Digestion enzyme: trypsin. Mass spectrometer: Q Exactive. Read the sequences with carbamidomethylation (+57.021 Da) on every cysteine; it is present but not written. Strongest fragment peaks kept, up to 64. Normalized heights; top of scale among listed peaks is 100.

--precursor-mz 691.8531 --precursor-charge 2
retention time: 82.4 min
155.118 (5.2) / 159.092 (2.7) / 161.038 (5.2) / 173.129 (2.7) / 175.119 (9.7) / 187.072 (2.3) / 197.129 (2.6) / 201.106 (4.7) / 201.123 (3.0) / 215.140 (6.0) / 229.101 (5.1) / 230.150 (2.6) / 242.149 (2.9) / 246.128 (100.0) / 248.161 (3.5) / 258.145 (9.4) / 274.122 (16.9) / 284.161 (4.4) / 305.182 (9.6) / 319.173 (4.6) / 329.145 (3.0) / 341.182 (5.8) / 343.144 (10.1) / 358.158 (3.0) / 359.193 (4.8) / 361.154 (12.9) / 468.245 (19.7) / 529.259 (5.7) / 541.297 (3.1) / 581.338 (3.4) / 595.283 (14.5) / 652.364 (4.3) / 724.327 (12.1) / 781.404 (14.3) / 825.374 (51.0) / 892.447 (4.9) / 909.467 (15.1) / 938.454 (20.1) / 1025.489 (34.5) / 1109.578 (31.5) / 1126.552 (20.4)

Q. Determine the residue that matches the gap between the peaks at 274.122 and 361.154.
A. The spacing of 87.032 matches serine (S), whose residue mass is 87.032.

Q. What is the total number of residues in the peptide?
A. Peptide length = 12 residues.

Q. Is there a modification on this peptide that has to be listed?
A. No.

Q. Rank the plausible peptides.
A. CISLQEAIYGTK 99%

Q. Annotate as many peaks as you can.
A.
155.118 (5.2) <unassigned> / 159.092 (2.7) <unassigned> / 161.038 (5.2) <unassigned> / 173.129 (2.7) <internal IS-CO> / 175.119 (9.7) <unassigned> / 187.072 (2.3) <unassigned> / 197.129 (2.6) <unassigned> / 201.106 (4.7) <unassigned> / 201.123 (3.0) <internal IS> / 215.140 (6.0) <unassigned> / 229.101 (5.1) <unassigned> / 230.150 (2.6) <y2-H2O> / 242.149 (2.9) <internal LQ> / 246.128 (100.0) <a2> / 248.161 (3.5) <y2> / 258.145 (9.4) <unassigned> / 274.122 (16.9) <b2> / 284.161 (4.4) <unassigned> / 305.182 (9.6) <y3> / 319.173 (4.6) <unassigned> / 329.145 (3.0) <internal QEA> / 341.182 (5.8) <unassigned> / 343.144 (10.1) <b3-H2O> / 358.158 (3.0) <unassigned> / 359.193 (4.8) <unassigned> / 361.154 (12.9) <b3> / 468.245 (19.7) <y4> / 529.259 (5.7) <unassigned> / 541.297 (3.1) <unassigned> / 581.338 (3.4) <unassigned> / 595.283 (14.5) <unassigned> / 652.364 (4.3) <y6> / 724.327 (12.1) <unassigned> / 781.404 (14.3) <y7> / 825.374 (51.0) <unassigned> / 892.447 (4.9) <y8-NH3> / 909.467 (15.1) <y8> / 938.454 (20.1) <unassigned> / 1025.489 (34.5) <unassigned> / 1109.578 (31.5) <y10> / 1126.552 (20.4) <unassigned>

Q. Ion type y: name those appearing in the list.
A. y2, y3, y4, y6, y7, y8 and y10.

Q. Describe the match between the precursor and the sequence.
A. With a calculated m/z of 691.8529, the error comes to +0.4 ppm.

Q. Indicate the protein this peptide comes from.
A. FAD-binding PCMH-type domain-containing protein (THAPSDRAFT_bd1810, B8LE89, Thalassiosira pseudonana), residues 657 to 668.